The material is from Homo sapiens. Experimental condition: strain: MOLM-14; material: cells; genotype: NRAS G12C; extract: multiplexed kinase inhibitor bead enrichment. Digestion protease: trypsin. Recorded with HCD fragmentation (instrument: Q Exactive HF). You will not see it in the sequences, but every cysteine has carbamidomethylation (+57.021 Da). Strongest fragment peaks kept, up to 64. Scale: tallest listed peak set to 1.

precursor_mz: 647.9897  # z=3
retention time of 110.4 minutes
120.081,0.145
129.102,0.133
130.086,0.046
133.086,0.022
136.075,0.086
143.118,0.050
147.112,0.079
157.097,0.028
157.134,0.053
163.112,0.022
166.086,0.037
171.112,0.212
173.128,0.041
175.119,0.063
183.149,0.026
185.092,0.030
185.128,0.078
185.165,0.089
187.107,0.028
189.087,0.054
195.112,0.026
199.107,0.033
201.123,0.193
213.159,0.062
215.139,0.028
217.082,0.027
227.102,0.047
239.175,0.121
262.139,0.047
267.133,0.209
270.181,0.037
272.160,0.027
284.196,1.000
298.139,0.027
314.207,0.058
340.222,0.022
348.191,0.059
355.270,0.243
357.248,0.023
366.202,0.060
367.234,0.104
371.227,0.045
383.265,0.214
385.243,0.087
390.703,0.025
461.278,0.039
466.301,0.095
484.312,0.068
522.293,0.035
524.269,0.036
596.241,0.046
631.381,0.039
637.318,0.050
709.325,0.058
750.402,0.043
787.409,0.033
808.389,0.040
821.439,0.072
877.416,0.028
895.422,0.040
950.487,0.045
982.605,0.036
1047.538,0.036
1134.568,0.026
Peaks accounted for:
ion	m/z
immonium F	120.081
y1-H2O	129.102
y1-NH3	130.086
y1	147.112
a2	189.087
b2	217.082
y2	262.139
y4	522.293
y9++	524.269
b5	596.241
y5	637.318
b6	709.325
y6	750.402
b7	808.389
y7	821.439
b8-H2O	877.416
b8	895.422
y8	950.487
y9	1047.538
y10	1134.568
Proposed peptide: SENQHLVSPEALDFLDK
Posterior probability: 99%
PTMs: none
Monoisotopic mass: 1940.9480 Da
Bond coverage: 12 of 16
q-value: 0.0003
Stretches of unproven order: S1-E2, N3-H5, F14-L15